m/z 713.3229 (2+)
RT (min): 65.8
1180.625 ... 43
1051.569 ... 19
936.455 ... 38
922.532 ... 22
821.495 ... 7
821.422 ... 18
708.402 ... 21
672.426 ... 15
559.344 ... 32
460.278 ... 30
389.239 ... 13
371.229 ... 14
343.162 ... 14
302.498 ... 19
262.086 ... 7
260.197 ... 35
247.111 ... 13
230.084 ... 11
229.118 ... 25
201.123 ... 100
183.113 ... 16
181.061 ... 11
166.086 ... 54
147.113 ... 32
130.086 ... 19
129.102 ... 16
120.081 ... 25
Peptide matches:
#1 DLNM[+15.9949]DC[+45.9877]IVAEIK - almost certain, 99%
Modified residues: oxidation on M4 and methylthio (MMTS) blocking on C6
Calculated mass: 1424.6350 Da
Precursor error: -2.6 ppm
Share of listed intensity explained: 61%
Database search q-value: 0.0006
Protein: Keratin, type II cuticular Hb3 (KRT83, P78385)
Taxon: Homo sapiens
Matched peaks: 201.123 = a2, 936.455 = y8, 260.197 = y2, 147.113 = y1, 559.344 = y5, 460.278 = y4, 229.118 = b2, 130.086 = y1-NH3, 821.422 = y7, 129.102 = y1-H2O, 672.426 = y6, 371.229 = y3-H2O, 343.162 = b3, 389.239 = y3, 262.086 = NM[+15.9949] internal

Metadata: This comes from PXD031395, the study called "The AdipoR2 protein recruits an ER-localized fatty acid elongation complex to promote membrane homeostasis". The study's record names Caenorhabditis elegans and Homo sapiens. Sample details: material: whole worms; extract: anti-HA immunoprecipitate; method: Q Exactive HF, HCD. The sample was digested using trypsin. Acquired with HCD fragmentation.